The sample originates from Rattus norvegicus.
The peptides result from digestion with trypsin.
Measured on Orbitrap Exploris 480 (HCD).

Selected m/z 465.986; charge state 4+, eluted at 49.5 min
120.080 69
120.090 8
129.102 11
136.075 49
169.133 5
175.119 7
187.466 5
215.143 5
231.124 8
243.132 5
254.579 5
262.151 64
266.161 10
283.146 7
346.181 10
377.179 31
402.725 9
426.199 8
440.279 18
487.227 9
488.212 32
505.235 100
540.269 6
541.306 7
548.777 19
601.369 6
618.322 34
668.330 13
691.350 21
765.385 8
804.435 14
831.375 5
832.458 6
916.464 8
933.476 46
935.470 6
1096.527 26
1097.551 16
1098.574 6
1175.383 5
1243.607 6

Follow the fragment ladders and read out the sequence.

At charge 4+, a precursor m/z of 465.986 gives a neutral mass of 1859.915 Da.

Reading from the C-terminal end, the y series starts at water plus a proton (19.018):
y1 175.119: +156.101 = R
y2 262.151: +87.032 = S
y3 377.179: +115.028 = D
y4 505.235: +128.056 = Q
y5 618.322: +113.087 = L/I
y6 765.385: +147.063 = F
What is left from the last y ion to MH+: 1095.54 = a gap, not read here

b ions in order from the N-terminus, measured from a proton (1.007):
b2 266.161: +265.154 = a gap (could be H + K, in either order)
b? 691.350: +425.189 = a gap, not read here
b? 804.435: +113.085 = L/I
b? 933.476: +129.041 = E
b? 1096.527: +163.051 = Y
b? 1243.607: +147.080 = F

So far the sequence reads {265.154}{425.189}LEYFLQDSR, with masses in place of the unread parts. Read L as L or I.

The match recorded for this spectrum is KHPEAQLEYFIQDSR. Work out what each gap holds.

265.154 = KH (calculated 265.154)
425.189 = PEAQ (calculated 425.191)
Calculated mass 1859.917 Da; observed 1859.915 Da.

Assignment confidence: almost certain
Identified fragments: y1 at 175.119, y2 at 262.151, y3 at 377.179, y4 at 505.235, y5 at 618.322, y6 at 765.385, b2 at 266.161, b6 at 691.350, b6 2+ at 346.181, b6 3+ at 231.124, b7 at 804.435, b7 2+ at 402.725, b8 at 933.476, b9 at 1096.527, b9 2+ at 548.777, b10 at 1243.607, y4-H2O at 487.227, y4-NH3 at 488.212, b8-NH3 at 916.464, b9-NH3 2+ at 540.269, int. LE at 243.132, int. PEAQ at 426.199, imm F at 120.080, imm Y at 136.075